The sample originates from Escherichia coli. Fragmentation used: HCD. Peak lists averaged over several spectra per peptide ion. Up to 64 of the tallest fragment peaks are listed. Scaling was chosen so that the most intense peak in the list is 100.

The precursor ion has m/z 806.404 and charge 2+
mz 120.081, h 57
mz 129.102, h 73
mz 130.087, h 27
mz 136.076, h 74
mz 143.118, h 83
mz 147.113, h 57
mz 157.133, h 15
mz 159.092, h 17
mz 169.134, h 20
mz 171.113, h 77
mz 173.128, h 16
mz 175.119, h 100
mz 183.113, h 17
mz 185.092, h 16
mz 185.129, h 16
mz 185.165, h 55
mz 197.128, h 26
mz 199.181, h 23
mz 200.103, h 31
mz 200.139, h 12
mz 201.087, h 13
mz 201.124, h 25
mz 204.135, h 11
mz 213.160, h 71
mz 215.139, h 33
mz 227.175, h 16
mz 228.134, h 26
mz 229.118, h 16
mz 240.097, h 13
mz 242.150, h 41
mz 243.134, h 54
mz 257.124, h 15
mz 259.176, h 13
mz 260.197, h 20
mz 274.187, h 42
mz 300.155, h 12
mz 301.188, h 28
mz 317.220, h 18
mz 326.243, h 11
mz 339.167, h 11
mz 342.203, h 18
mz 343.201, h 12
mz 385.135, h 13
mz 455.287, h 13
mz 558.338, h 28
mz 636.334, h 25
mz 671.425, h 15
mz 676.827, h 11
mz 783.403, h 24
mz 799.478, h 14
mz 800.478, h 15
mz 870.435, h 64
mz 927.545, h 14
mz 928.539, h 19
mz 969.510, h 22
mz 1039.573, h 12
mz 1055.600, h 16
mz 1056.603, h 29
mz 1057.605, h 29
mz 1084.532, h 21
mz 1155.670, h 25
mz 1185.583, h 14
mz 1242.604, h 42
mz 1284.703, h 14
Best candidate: GLAQGTDVSFGS[+27.9949]FGLK [99%]
Calculated monoisotopic mass: 1610.7940 Da | Source protein: Large ribosomal subunit protein uL16 (rplP, P0ADY7) | Stretches of unproven order: G1-L2, G11-F13
Ions assigned: a2 143.118, b2 171.113, y1-18 129.102, y8 870.435, immonium F 120.081, y1 147.113, y12 1242.604, b3 242.150, y1-17 130.087, y6 636.334, y7 783.403, y9 969.510, y10 1084.532, y2 260.197, y3 317.220, int. AQG 257.124, y11 1185.583, y13-18(2+) 676.827